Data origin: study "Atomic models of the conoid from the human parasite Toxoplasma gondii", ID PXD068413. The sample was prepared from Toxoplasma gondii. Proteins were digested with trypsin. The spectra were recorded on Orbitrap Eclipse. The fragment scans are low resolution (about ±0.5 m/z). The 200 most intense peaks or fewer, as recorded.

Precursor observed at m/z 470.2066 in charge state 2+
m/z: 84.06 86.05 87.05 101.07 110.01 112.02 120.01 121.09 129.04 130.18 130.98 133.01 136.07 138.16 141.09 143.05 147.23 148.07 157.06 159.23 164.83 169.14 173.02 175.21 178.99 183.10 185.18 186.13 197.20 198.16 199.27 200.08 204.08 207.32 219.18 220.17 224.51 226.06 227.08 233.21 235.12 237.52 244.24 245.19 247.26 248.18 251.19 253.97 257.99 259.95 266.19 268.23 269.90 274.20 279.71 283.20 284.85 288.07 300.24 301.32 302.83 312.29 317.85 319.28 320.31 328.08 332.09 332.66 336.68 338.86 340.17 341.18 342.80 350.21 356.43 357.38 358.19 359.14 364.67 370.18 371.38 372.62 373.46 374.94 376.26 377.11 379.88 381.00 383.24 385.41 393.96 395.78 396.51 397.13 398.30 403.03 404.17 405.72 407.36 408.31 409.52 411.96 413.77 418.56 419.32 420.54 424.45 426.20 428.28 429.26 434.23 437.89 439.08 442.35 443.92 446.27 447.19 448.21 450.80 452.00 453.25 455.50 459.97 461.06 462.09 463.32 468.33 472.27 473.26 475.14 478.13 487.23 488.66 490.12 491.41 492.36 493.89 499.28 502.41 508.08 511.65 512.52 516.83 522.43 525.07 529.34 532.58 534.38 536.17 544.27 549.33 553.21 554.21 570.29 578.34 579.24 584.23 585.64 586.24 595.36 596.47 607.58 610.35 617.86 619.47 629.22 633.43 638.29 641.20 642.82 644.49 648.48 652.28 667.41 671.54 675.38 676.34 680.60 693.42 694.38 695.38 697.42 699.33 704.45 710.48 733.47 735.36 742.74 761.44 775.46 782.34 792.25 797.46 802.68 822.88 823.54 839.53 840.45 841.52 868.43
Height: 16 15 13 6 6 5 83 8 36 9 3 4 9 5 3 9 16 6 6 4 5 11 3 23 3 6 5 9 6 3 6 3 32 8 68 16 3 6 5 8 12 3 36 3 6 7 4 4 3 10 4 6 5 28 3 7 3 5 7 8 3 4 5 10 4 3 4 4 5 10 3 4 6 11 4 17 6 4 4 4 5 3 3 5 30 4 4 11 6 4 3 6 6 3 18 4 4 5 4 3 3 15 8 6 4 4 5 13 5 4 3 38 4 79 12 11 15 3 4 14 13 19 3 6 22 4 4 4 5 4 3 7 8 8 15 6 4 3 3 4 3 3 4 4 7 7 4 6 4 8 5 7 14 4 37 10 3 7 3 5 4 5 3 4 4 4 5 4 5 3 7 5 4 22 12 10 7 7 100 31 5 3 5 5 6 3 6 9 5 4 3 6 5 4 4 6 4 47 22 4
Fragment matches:
- y(1) +K, 147.23
- y(2) +G, 204.08
- y(3) +D, 319.28
- y(4) +G, 376.26
- y(5) +D, 491.41
- y(6) +S, 578.34
- y(7) +D, 693.42
- y(8) +F, 840.45
- b(2) +VF, 247.26
- y(2)-H2O, 186.13
- y(7)-H2O, 675.38
- a(2), 219.18
- immonium F, 120.01
- y(4) 13C, 377.11
- y(5) 13C, 492.36
- y(6) 13C, 579.24
- y(7) 13C, 694.38
- y(8) 13C, 841.52
Ranked matches:
* VFDSDGDGK | 99%
Matched intensity: 29%; Backbone bonds with an ion: 8 of 8; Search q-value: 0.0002; Organism: Toxoplasma gondii; Precursor neutral mass: 938.399 Da; Residues whose order the peaks leave open: none